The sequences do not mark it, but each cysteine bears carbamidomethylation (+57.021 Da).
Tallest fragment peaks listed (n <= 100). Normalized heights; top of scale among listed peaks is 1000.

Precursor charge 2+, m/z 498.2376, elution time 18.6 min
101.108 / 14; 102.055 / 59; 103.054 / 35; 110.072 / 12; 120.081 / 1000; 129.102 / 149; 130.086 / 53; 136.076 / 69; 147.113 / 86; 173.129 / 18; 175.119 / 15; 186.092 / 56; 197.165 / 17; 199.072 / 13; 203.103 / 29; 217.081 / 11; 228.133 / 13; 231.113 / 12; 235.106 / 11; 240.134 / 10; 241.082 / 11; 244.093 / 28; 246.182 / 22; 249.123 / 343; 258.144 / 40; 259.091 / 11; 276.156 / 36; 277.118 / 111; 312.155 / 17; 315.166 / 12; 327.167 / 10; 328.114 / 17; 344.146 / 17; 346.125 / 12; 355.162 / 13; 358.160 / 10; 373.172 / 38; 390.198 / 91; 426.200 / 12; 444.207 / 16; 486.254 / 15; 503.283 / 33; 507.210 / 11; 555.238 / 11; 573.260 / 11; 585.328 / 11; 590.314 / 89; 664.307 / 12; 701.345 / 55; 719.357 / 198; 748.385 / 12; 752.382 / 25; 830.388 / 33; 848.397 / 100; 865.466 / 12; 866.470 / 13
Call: FEESLNEK
Est. probability: 0.99
Calculated monoisotopic mass: 994.4607 Da | Mass error: -0.1 ppm | Share of listed intensity explained: 84% | Cleavages seen: 7 of 7 | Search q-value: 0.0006 | Stretches of unproven order: none
Fragment matches: 120.081 -> immonium F | 249.123 -> a(2) | 719.357 -> y(6) | 129.102 -> y(1)-H2O | 277.118 -> b(2) | 848.397 -> y(7) | 390.198 -> y(3) | 590.314 -> y(5) | 147.113 -> y(1) | 102.055 -> immonium E | 701.345 -> y(6)-H2O | 130.086 -> y(1)-NH3 | 258.144 -> y(2)-H2O | 373.172 -> y(3)-NH3 | 276.156 -> y(2) | 503.283 -> y(4) | 830.388 -> y(7)-H2O | 244.093 -> int NE | 328.114 -> int EES-H2O | 444.207 -> int ESLN | 486.254 -> y(4)-NH3 | 101.108 -> immonium K | 199.072 -> int ES-H2O | 228.133 -> int LN | 346.125 -> int EES | 315.166 -> int SLN | 259.091 -> int EE | 217.081 -> int ES | 241.082 -> int EE-H2O
Likely also present: KIEDVYVK (2+, m/z 497.28): 246.182 -> y(2) | 585.328 -> b(5) | 748.385 -> b(6) | 752.382 -> y(6) | 865.466 -> y(7)

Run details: The protease here was trypsin. The instrument was Q Exactive HF, and the fragmentation method was HCD.